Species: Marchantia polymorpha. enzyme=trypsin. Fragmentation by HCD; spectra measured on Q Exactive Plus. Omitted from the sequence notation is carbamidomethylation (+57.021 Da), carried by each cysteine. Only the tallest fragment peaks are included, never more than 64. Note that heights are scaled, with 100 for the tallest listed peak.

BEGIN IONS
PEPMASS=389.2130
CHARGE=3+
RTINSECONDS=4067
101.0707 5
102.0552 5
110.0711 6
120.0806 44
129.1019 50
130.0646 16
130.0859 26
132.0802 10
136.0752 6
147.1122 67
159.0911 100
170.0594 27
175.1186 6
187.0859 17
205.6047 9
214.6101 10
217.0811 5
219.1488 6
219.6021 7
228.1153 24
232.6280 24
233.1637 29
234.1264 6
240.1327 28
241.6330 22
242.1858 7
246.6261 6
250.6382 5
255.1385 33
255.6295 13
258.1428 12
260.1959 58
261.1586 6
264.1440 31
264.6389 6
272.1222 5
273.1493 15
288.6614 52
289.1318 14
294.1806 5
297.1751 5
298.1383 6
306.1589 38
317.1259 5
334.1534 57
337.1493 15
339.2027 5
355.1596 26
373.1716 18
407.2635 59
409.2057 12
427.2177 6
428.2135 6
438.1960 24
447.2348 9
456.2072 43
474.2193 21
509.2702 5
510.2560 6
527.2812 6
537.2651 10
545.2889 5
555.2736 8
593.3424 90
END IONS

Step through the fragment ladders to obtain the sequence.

Neutral mass 1164.617 Da (precursor m/z 389.2130, 3+).

With water plus a proton (19.018) as the starting point, the y ladder from the C-terminus reads:
y1 147.1122: +128.0944 = K
y2 260.1959: +113.0837 = L/I
y3 407.2635: +147.0676 = F
y4 593.3424: +186.0789 = W
Difference between MH+ and the last y ion: 572.28 = an open gap

b ions: N-terminus first, starting mass one proton (1.007):
b2 258.1428: +257.1355 = possibly A + W, or E + K, or R + T
b3 373.1716: +115.0288 = D
b4 474.2193: +101.0477 = T

From b 474.2193, y 593.3424 and the neutral mass: 99.07 = V

Partial sequence: [gap 257.1355]DTVWFLK. L is written for L/I.

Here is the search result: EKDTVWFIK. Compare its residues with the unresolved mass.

257.1355: EK, 257.138 by calculation
Total: 1164.618 Da calculated, 1164.617 Da from the precursor.

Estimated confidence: 99%
Marked peaks: a1 at 102.0552, imm F at 120.0806, y1-H2O at 129.1019, y1-NH3 at 130.0859, y1 at 147.1122, imm W at 159.0911, b3^2+ at 187.0859, DT internal at 217.0811, FI-CO internal at 233.1637, b2-H2O at 240.1327, y2-H2O at 242.1858, b2 at 258.1428, y2 at 260.1959, FI internal at 261.1586, y4-NH3^2+ at 288.6614, y4^2+ at 297.1751, WF-CO internal at 306.1589, WF internal at 334.1534, b3-H2O at 355.1596, b3 at 373.1716, y3 at 407.2635, WFI internal at 447.2348, b4-H2O at 456.2072, b4 at 474.2193, b8^2+ at 510.2560, b5-H2O at 555.2736, y4 at 593.3424